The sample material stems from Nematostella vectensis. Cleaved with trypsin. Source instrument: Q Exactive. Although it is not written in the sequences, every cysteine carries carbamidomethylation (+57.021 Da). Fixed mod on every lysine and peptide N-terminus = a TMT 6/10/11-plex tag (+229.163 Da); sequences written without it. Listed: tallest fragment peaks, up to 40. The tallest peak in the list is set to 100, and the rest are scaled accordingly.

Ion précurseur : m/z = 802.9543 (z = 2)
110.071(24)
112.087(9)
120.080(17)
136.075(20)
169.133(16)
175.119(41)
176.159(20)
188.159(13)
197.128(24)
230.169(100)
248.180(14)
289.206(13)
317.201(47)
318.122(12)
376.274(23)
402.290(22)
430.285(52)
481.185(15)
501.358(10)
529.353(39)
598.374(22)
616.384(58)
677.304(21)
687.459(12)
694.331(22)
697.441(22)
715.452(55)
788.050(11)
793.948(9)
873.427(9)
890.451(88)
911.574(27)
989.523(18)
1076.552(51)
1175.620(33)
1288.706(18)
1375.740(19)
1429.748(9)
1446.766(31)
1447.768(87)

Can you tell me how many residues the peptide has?
The peptide has 12 residues.

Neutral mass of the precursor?
In daltons, 1603.894, from (m/z − 1.00728) × 2.

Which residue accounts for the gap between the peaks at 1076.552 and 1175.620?
The difference is 99.068, which corresponds to valine (V), residue mass 99.068.

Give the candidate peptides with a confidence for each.
  SLVSVPVPVYCR, very strong, 99%

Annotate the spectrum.
immonium R-NH3 (112.087) | immonium Y (136.075) | int. VP-CO (169.133) | y1 (175.119) | int. VP (197.128) | whole tag (230.169) | a1 (289.206) | b1 (317.201) | y2-NH3 (318.122) | a2 (402.290) | b2 (430.285) | y3-NH3 (481.185) | a3 (501.358) | b3 (529.353) | b4-H2O (598.374) | b4 (616.384) | y5-NH3 (677.304) | a5 (687.459) | y5 (694.331) | b5-H2O (697.441) | b5 (715.452) | p-H2O 2+ (793.948) | y7-NH3 (873.427) | y7 (890.451) | b7 (911.574) | y8 (989.523) | y9 (1076.552) | y10 (1175.620) | y11 (1288.706)